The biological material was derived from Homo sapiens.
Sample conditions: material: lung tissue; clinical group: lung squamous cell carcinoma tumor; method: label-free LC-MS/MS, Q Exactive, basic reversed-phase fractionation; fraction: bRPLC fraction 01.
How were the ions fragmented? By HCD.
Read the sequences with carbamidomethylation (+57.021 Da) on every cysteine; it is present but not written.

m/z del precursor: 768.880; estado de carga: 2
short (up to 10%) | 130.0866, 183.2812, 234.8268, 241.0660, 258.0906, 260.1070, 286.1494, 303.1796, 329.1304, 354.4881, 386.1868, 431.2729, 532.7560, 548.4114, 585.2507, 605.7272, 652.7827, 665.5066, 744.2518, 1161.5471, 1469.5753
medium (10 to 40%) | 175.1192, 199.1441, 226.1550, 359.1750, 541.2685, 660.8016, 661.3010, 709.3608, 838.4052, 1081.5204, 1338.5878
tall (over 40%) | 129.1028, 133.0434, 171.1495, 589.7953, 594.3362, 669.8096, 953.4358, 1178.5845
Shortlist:
1. VVCPKDEDYKQR, 99%
Modified residues: only the fixed ones
Theoretical neutral mass: 1535.7402 Da
Source protein: Heterogeneous nuclear ribonucleoprotein U (HNRNPU, Q00839)
Protein positions: 605-616
Neutral mass: 1535.745 Da
Labelled peaks:
y1: 175.12
y2: 303.18
y3: 431.27
y4: 594.34
y5: 709.36
y6: 838.41
y7: 953.44
y8: 1081.52
y8 2+: 541.27
y9: 1178.58
y9 2+: 589.80
y10 2+: 669.81
b2: 199.14
b3: 359.18
y2-NH3: 286.15
y8-NH3 2+: 532.76
y9-NH3: 1161.55
y10-H2O 2+: 660.80
y10-NH3 2+: 661.30
a2: 171.15
PK internal: 226.16
CP internal: 258.09
VC internal: 260.11
CPK internal: 386.19
PKDED internal: 585.25
C(cam) immonium: 133.04